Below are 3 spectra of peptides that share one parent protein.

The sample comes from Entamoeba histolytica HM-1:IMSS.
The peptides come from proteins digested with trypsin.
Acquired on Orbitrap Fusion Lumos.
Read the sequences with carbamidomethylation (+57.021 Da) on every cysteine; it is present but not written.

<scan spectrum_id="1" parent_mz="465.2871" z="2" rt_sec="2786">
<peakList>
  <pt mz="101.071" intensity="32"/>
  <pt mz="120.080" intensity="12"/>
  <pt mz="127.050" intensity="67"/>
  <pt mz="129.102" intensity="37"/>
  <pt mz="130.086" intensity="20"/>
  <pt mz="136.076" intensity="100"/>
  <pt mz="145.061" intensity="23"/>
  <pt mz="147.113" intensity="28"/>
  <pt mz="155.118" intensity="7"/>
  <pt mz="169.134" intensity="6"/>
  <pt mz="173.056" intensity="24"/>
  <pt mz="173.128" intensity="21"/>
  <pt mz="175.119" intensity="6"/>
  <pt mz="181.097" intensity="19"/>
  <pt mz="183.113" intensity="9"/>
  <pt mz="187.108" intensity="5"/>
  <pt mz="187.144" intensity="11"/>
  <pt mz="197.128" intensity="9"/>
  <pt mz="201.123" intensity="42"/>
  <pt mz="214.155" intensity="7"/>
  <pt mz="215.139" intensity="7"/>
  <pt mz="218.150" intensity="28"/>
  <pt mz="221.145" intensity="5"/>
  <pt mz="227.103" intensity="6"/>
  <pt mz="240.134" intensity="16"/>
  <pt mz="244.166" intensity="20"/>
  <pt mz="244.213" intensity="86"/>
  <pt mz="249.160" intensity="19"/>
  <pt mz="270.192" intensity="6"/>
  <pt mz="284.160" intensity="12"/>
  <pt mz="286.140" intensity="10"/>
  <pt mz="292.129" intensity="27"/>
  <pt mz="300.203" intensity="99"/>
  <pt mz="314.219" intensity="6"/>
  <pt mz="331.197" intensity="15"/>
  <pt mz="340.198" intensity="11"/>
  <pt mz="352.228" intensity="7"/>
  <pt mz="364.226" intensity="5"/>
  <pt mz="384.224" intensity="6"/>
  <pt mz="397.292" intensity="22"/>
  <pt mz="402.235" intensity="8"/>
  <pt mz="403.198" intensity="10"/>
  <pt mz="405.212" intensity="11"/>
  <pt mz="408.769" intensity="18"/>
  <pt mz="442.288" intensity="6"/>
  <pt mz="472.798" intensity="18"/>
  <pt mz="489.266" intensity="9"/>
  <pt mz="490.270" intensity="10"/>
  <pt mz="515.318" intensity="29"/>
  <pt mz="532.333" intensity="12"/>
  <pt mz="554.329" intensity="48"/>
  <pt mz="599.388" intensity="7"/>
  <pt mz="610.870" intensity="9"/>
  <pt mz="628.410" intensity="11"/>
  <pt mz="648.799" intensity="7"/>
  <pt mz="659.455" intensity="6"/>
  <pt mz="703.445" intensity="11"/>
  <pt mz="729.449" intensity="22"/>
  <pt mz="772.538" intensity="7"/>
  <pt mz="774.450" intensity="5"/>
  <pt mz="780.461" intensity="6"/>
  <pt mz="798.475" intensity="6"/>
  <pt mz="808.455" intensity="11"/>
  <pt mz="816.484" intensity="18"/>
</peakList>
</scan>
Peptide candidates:
  LSTILASPK: 0.99
Peak identities:
129.102 y1-H2O
130.086 y1-NH3
147.113 y1
173.128 a2
183.113 b2-H2O
201.123 b2
244.166 y2
249.160 y5-H2O(2+)
284.160 b3-H2O
331.197 y3
384.224 y4-H2O
402.235 y4
515.318 y5
729.449 y7
798.475 y8-H2O
816.484 y8

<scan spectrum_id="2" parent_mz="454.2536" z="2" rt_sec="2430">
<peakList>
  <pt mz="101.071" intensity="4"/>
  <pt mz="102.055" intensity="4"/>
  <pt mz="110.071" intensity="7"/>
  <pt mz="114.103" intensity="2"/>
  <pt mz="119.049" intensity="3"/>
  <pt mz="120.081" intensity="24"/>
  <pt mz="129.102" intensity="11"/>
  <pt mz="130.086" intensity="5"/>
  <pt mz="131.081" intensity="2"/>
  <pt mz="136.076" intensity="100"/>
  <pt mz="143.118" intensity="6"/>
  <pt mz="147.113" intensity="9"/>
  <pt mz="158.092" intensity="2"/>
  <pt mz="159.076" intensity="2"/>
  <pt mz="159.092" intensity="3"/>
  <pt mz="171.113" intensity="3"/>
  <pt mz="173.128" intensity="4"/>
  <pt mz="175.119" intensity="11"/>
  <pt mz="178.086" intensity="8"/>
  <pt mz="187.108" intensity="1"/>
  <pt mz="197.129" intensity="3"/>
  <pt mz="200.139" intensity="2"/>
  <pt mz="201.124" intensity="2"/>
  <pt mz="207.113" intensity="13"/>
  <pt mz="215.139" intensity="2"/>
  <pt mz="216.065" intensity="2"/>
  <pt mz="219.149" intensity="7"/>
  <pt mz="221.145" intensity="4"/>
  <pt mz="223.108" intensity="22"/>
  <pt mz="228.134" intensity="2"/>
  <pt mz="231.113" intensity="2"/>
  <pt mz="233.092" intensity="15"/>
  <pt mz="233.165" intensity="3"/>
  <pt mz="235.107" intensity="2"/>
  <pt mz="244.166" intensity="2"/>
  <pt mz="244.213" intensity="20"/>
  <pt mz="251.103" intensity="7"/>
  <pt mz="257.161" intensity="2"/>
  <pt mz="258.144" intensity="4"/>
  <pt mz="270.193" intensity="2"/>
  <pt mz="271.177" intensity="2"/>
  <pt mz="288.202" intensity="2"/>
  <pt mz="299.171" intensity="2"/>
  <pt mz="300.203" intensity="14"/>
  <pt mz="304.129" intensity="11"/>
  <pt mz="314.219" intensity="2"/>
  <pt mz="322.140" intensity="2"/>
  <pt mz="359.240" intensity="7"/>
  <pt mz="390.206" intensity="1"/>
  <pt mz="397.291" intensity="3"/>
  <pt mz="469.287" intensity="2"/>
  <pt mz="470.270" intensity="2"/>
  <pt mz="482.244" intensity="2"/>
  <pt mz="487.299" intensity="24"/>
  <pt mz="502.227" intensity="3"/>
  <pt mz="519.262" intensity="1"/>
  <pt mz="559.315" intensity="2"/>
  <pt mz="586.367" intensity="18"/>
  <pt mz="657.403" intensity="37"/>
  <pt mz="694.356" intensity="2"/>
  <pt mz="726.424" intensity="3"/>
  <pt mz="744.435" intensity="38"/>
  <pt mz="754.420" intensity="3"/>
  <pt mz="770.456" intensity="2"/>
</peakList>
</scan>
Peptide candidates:
  YSAVQALR: 0.99
Peak identities:
101.071 imm(Q)
131.081 int. SA-CO
136.076 imm(Y)
143.118 int. AV-CO
158.092 y1-NH3
159.076 int. SA
171.113 int. AV
175.119 y1
200.139 int. VQ-CO
223.108 a2
228.134 int. VQ
233.092 b2-H2O
251.103 b2
258.144 int. SAV
270.193 y2-H2O
271.177 y2-NH3
288.202 y2
299.171 int. AVQ
304.129 b3-H2O
322.140 b3
359.240 y3
469.287 y4-H2O
470.270 y4-NH3
487.299 y4
586.367 y5
657.403 y6
726.424 y7-H2O
744.435 y7

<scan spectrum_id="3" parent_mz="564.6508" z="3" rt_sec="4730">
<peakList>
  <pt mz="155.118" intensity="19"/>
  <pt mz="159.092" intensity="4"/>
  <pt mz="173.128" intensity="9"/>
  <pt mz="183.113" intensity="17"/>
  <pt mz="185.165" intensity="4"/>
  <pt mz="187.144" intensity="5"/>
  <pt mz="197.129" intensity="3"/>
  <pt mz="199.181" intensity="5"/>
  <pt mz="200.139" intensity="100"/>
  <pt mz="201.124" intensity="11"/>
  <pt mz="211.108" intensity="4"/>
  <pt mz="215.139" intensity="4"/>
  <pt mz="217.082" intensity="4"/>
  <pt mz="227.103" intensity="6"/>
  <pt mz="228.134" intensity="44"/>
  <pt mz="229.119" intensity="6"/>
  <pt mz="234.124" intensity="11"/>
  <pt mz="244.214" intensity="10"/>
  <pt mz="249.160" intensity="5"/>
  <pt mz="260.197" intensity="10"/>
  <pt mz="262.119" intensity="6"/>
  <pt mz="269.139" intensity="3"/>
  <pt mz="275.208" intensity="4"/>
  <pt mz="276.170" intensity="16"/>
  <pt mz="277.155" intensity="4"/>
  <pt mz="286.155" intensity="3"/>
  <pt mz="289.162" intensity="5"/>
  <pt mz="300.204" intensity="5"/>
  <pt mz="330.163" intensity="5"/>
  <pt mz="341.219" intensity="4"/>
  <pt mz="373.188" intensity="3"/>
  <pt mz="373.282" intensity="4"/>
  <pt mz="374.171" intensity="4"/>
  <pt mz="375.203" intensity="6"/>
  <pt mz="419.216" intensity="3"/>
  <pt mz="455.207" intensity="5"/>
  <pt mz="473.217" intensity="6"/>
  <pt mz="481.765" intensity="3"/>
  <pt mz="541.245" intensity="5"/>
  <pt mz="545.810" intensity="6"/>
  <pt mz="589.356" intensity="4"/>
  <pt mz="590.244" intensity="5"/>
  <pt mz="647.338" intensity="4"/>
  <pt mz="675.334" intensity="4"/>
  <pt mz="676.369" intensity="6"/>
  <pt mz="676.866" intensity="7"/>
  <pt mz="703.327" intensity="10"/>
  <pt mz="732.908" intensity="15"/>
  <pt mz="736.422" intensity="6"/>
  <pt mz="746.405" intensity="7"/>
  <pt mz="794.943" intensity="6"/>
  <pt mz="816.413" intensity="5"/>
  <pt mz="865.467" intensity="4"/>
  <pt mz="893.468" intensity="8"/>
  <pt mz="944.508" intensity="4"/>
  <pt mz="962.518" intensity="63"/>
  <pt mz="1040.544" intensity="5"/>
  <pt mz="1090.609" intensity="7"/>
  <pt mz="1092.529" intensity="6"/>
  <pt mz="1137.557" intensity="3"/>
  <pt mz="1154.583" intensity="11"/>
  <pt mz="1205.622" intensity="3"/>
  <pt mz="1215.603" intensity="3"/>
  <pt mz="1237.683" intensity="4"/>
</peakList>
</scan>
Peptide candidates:
  NILNFKPEFSELLK: 0.99
Peak identities:
187.144 y3(2+)
200.139 a2
211.108 b2-NH3
217.082 int. SE
227.103 int. PE
228.134 b2
234.124 int. NF-CO
260.197 y2
262.119 int. NF
276.170 int. FK
330.163 int. SEL
341.219 b3
373.282 y3
374.171 int. PEF
375.203 int. LNF
481.765 y8(2+)
545.810 y9(2+)
589.356 y5
590.244 int. PEFSE
676.369 y11(2+)
676.866 y11(2+) iso1
703.327 int. PEFSEL
732.908 y12(2+)
736.422 y6
865.467 y7
944.508 y8-H2O
962.518 y8
1090.609 y9
1237.683 y10

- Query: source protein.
  Uncharacterized protein (EHI_105170, C4M122).

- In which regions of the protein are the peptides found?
  YSAVQALR (431-438), NILNFKPEFSELLK (439-452), LSTILASPK (557-565).

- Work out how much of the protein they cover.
  They account for 31 of the protein's 586 residues (5%).